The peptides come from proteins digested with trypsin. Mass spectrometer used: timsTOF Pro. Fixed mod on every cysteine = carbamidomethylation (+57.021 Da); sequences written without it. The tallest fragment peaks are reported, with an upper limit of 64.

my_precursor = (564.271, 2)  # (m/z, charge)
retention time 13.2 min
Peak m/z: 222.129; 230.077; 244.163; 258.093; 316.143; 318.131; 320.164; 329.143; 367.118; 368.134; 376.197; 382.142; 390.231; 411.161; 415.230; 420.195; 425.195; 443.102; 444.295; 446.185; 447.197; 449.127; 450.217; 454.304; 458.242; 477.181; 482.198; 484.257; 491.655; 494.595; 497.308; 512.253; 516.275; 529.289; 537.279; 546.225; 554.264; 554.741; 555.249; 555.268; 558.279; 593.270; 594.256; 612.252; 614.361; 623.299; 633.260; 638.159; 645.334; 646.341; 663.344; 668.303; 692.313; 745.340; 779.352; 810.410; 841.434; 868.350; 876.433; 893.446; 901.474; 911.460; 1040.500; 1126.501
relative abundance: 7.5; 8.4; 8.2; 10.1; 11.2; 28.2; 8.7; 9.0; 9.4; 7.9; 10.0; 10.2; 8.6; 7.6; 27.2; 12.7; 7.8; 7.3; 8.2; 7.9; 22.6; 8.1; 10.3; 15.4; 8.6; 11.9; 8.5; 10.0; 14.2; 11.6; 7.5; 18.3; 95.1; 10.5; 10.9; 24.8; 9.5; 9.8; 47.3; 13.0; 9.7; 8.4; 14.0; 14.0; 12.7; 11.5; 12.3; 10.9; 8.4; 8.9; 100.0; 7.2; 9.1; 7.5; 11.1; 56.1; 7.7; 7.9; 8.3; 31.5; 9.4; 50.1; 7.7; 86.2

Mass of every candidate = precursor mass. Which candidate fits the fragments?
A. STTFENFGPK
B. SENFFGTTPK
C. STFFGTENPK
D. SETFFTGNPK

The answer is D.

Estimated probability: 99%
Peak annotations: y2 (244.163); y4 (415.230); y5 (516.275); y6 (663.344); y7 (810.410); y8 (911.460); y9 (1040.500); b3 (318.131); y6-H2O (645.334); y8-H2O (893.446); b5-H2O (594.256); p-H2O++ (555.268)